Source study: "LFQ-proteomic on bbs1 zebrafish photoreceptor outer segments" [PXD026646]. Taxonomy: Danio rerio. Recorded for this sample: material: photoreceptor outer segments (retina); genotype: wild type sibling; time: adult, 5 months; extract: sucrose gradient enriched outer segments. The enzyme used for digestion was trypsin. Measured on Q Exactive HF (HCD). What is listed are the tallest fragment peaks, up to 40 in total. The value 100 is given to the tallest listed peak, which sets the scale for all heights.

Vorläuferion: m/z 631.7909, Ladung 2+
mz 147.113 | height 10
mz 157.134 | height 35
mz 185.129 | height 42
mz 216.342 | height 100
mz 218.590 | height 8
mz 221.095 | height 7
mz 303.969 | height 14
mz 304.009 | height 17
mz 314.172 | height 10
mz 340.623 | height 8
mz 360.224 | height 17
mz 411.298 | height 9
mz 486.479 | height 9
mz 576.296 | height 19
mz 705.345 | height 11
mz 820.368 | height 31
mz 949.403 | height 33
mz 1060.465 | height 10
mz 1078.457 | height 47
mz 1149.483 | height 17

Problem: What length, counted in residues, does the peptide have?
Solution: Peptide length = 12 residues.

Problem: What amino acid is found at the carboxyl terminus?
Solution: Residue: lysine (K).

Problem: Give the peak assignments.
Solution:
mz,ion
147.113,y1 +K
360.224,y4 +GGV
576.296,y6 +SE
705.345,y7 +E
820.368,y8 +D
949.403,y9 +E
1078.457,y10 +E
1149.483,y11 +A
185.129,b2 +LA
314.172,b3 +E
157.134,a2

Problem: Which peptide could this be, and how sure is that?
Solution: LAEEDESEGGVK
Posterior probability: 0.99

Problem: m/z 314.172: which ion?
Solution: The ion b3 accounts for m/z 314.172: the first 3 residues (LAE), charge 1+.

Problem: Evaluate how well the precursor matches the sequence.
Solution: Calculation gives m/z 631.7910, hence an error of -0.1 ppm.